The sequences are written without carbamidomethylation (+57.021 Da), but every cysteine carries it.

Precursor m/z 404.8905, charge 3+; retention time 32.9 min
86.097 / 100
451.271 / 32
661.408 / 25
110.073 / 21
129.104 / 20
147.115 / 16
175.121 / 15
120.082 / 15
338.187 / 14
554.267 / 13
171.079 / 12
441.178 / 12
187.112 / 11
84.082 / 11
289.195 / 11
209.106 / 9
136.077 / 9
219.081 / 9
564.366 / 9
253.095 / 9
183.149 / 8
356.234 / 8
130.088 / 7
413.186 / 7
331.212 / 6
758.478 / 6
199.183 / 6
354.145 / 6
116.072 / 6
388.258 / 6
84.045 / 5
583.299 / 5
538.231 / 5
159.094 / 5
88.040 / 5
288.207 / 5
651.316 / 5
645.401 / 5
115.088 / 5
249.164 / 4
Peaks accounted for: 84.08 imm K-NH3; 86.10 imm L/I; 88.04 a1; 110.07 imm H; 129.10 y1-H2O; 130.09 y1-NH3; 147.12 y1; 219.08 a2; 388.26 y4; 645.40 y7; 758.48 y8
Likeliest peptide: DMAHISGLVAAK [favoured]
Observed mass: 1211.650 Da

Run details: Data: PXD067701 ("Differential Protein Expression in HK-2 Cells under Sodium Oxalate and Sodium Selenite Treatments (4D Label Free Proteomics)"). Origin (species): Homo sapiens. The sample: strain: HK-2; material: cells. Digestion protease: trypsin. The instrument was Q Exactive, and the fragmentation method was HCD.